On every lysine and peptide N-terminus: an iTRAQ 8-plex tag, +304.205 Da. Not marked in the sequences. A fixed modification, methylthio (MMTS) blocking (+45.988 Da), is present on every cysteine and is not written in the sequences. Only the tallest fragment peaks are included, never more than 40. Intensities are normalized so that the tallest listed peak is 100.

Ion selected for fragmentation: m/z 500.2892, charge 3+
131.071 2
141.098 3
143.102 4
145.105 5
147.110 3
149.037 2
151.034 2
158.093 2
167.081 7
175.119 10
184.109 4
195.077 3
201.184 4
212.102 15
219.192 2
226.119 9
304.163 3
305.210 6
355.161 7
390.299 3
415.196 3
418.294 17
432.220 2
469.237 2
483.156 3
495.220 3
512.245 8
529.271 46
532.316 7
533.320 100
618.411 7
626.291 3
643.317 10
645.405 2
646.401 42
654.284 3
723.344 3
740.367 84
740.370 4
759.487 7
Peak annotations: [(175.119, "y1"), (304.163, "y2"), (432.220, "y3"), (529.271, "y4"), (643.317, "y5"), (740.370, "y6"), (418.294, "b1"), (533.320, "b2"), (646.401, "b3"), (759.487, "b4"), (158.093, "y1-17"), (415.196, "y3-17"), (512.245, "y4-17"), (626.291, "y5-17"), (723.344, "y6-17"), (390.299, "a1"), (618.411, "a3"), (184.109, "int PN-28"), (212.102, "int PN"), (226.119, "int PQ"), (355.161, "int PQE"), (305.210, "whole tag")]
Proposed sequence: IDIIPNPQER
Probability: 99%
Formula: C59[13C]7H111N18[15N]O20
Calculated monoisotopic mass: 1497.8458 Da
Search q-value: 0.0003
Observed mass: 1497.846 Da

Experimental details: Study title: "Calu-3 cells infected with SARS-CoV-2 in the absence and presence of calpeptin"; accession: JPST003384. Material from Homo sapiens was analysed. Experimental condition: strain: Calu-3; material: cells. Enzyme used for proteolysis: trypsin. MS used: TripleTOF 5600.